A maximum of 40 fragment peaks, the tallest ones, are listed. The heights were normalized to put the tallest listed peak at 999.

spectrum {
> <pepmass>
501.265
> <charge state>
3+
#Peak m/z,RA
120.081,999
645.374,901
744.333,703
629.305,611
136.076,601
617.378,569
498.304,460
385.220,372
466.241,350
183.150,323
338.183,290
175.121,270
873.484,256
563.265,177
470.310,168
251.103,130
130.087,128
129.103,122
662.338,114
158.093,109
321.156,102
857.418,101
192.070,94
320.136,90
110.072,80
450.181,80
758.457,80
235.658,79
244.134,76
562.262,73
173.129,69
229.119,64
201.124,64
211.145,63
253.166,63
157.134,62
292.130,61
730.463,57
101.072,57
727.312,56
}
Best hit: IRDIFLDYQYR
How sure: very high
Not ruled out: none close
Mods: none | Formula: C70H104N18O19 | Bond coverage: 8 of 10 | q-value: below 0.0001 | Protein's organism: Bacillus subtilis | Order not fixed by the main ion series: I1-D3
Matched peaks:
* 175.121 = y1 +R
* 338.183 = y2 +Y
* 466.241 = y3 +Q
* 629.305 = y4 +Y
* 744.333 = y5 +D
* 857.418 = y6 +L
* 385.220 = b3 +IRD
* 498.304 = b4 +I
* 645.374 = b5 +F
* 758.457 = b6 +L
* 873.484 = b7 +D
* 158.093 = y1-NH3
* 321.156 = y2-NH3
* 727.312 = y5-NH3
* 253.166 = b2-NH3
* 470.310 = a4
* 617.378 = a5
* 730.463 = a6
* 201.124 = int DI-CO
* 229.119 = int DI
* 292.130 = int YQ
* 101.072 = imm. Q
* 120.081 = imm. F
* 136.076 = imm. Y

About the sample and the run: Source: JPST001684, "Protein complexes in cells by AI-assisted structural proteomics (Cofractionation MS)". This one is from Bacillus subtilis subsp. subtilis str. 168. Conditions of this sample: strain: 168. Digestion of the proteins employed trypsin. Recorded on Q Exactive.